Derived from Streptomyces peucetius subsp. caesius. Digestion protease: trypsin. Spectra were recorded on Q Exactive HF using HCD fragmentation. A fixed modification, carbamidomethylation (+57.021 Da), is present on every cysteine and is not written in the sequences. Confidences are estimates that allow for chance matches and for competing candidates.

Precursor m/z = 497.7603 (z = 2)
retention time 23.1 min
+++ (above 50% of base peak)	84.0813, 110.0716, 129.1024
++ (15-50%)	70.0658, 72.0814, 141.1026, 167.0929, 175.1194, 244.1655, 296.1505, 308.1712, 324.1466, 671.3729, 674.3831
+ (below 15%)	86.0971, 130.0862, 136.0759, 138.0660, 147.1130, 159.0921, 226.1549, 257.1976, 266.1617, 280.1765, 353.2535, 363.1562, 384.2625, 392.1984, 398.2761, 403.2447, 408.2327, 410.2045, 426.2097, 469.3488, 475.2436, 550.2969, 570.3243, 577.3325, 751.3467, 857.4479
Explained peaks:
Imm-H 110.0716
Imm-K-NH3 84.0813
y1-H2O 129.1024
Imm-P 70.0658
y2 244.1655
a2 296.1505
b2 324.1466
y7 671.3729
y1 147.1130
y2-H2O 226.1549
Imm-W 159.0921
y8 857.4479
y6 570.3243
y1-NH3 130.0862
b7 751.3467
Hits:
  HWTGPTAPK: secure, 99%
Monoisotopic mass: 993.5032 Da
Bonds covered: 5 of 8
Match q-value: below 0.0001
Measured neutral mass: 993.506 Da
Residues whose order the peaks leave open: G4-A7